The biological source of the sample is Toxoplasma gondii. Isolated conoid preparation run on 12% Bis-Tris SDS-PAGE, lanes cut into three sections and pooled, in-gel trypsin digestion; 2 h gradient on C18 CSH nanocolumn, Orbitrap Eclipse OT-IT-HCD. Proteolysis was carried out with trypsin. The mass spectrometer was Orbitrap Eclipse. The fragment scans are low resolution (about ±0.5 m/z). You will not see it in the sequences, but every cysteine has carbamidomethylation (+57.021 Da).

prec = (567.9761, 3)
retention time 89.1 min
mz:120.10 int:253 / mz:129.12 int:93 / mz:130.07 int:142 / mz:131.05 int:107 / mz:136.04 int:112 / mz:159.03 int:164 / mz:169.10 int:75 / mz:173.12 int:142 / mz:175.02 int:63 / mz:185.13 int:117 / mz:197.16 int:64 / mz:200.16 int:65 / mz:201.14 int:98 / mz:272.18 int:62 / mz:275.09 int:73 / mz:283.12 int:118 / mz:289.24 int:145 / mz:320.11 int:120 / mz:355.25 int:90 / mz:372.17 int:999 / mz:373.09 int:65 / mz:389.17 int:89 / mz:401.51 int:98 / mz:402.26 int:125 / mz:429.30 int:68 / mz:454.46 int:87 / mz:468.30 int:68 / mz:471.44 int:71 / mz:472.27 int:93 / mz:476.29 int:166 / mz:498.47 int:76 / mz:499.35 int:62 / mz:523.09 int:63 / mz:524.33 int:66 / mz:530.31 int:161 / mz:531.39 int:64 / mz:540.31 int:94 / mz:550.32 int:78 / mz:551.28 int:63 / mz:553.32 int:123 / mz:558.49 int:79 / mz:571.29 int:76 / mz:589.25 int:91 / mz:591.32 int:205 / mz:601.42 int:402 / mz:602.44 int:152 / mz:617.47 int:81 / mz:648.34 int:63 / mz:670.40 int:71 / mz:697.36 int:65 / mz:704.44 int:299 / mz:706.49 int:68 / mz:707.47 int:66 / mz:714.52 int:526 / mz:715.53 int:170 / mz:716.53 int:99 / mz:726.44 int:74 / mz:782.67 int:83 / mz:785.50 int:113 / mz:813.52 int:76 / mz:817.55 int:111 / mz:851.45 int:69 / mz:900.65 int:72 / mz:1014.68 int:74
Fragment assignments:
175.02,y1+ +R
289.24,y3+ +GG
402.26,y4+ +L
530.31,y5+ +Q
601.42,y6+ +A
714.52,y7+ +L
813.52,y8+ +V
900.65,y9+ +S
1014.68,y10+ +N
159.03,b2+ +SA
389.17,b4+ +ET
589.25,b6+ +TV
272.18,y3-NH3+
697.36,y7-NH3+
372.17,b4-NH3+
472.27,b5-H2O+
571.29,b6-H2O+
670.40,b7-H2O+
373.09,b4-NH3+ 13C
531.39,y5+ 13C
602.44,y6+ 13C
715.53,y7+ 13C
Shortlist:
1. SAETTVVNSVLAQLGGR, 99%
Theoretical neutral mass: 1700.9057 Da
Error: +0.4 ppm
Explained intensity: 47%
Species: Toxoplasma gondii
Order not shown by the fragments: S1-A2, E3-T4, T5-V6